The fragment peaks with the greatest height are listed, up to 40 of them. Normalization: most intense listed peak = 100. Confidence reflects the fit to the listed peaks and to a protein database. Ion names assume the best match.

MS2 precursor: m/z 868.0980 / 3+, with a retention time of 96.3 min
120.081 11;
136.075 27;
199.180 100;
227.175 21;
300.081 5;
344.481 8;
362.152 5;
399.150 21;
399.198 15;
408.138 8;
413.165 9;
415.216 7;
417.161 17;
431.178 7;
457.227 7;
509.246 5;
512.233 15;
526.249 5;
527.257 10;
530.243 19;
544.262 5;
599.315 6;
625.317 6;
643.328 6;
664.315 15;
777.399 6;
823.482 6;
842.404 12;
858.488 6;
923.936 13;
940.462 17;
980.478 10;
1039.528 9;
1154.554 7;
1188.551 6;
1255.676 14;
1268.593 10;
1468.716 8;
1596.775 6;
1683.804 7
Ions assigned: 399.198: y3 +HDK, 527.257: y4 +Q, 664.315: y5 +H, 777.399: y6 +L, 940.462: y7 +Y, 1039.528: y8 +V, 1154.554: y9 +D, 1268.593: y10 +N, 1468.716: y12 +SL, 1596.775: y14 +GA, 1683.804: y15 +S, 842.404: y15^2+, 923.936: y16^2+ +Y, 980.478: y17^2+ +L, 1188.551: y21^2+, 227.175: b2 +II, 457.227: b4 +DD, 544.262: b5 +S, 643.328: b6 +V, 509.246: y4-H2O, 526.249: b5-H2O, 625.317: b6-H2O, 199.180: a2, 415.216: internal-DSVL, 417.161: internal-DDSV, 431.178: internal-IDDS, 136.075: Imm-Y
Interpretation: IIDDSVLYSGASLNDVYLHQHDK
Match confidence: secure, 99%
Runners-up: -
Modifications: none
Molecular formula: C115H176N30O39
Monoisotopic mass: 2601.2711 Da
Precursor error: +0.4 ppm

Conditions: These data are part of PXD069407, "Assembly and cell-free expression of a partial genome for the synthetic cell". Recorded for this sample: material: cell-free expression reaction (PURE system); time: 16 h at 37 °C; extract: tryptic digest. Digestion of the proteins employed trypsin. Data were collected on Q Exactive.